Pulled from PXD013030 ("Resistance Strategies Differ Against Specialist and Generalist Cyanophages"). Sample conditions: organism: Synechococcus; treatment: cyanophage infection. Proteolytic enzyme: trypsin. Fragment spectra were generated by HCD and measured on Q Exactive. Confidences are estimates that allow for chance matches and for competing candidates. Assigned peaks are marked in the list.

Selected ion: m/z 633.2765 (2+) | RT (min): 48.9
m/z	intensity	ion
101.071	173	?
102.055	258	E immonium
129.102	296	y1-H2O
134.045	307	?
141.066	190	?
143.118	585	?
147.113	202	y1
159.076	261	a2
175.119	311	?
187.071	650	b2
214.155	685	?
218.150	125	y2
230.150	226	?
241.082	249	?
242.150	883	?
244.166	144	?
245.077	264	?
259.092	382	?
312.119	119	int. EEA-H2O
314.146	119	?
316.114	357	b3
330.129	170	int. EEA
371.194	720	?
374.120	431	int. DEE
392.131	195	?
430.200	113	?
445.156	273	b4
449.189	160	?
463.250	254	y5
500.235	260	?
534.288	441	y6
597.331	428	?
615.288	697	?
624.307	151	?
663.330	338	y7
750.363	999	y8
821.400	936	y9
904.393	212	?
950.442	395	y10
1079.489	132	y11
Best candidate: ADEEASEASSAAK (secure)
Theoretical neutral mass: 1264.5419 Da; Error: -2.7 ppm; Cleavages seen: 9 of 12; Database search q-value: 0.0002; Stretches of unproven order: A1-D2, S9-A11